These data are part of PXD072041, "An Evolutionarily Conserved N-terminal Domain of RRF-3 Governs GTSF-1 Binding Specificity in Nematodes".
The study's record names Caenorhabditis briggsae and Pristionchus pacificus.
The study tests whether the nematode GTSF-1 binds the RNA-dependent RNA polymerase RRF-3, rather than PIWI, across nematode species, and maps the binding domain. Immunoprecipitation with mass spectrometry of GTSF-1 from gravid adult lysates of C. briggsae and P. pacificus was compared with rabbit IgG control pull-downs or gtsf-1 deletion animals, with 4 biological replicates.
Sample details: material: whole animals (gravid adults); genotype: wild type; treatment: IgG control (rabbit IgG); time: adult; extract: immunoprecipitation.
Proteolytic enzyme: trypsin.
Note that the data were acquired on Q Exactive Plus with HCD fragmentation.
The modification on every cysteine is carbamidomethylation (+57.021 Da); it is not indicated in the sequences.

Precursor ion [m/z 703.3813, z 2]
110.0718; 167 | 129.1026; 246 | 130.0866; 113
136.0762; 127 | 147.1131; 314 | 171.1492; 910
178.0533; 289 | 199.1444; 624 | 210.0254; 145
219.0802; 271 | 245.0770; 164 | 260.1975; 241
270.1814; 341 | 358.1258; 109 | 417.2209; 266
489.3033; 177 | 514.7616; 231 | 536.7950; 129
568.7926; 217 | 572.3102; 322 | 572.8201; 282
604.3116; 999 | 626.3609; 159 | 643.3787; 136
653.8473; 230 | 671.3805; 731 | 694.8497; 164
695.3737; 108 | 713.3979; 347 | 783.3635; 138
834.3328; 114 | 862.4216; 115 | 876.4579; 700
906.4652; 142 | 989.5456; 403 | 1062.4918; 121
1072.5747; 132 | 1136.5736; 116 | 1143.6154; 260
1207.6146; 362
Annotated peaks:
  110.0718 Imm-H
  129.1026 y1-H2O
  130.0866 y1-NH3
  136.0762 Imm-Y
  147.1131 y1
  171.1492 a2
  199.1444 b2
  219.0802 internal AM[Oxidation]
  260.1975 y2
  270.1814 b3
  417.2209 b4
  489.3033 y4
  536.7950 y9-CH4SO++
  568.7926 y9++
  572.3102 y10-CH4SO++
  604.3116 y10++
  626.3609 y5
  653.8473 y11++
  671.3805 parent-CH4SO++
  713.3979 y6
  876.4579 y7
  989.5456 y8
  1072.5747 y9-CH4SO
  1136.5736 y9
  1143.6154 y10-CH4SO
  1207.6146 y10
Rank 1: VVAM[Oxidation]IYSHTQLK
Reliability: very high, 99%
Modified residues: oxidation on M4
Molecular formula: C63H104N16O18S
Precursor error: +3.2 ppm
Intensity explained: 80%
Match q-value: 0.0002
Protein match: Acetyl-CoA carboxylase (WBGene00095227, A0A2A6CU41)
Organism: Pristionchus pacificus
Measured neutral mass: 1404.748 Da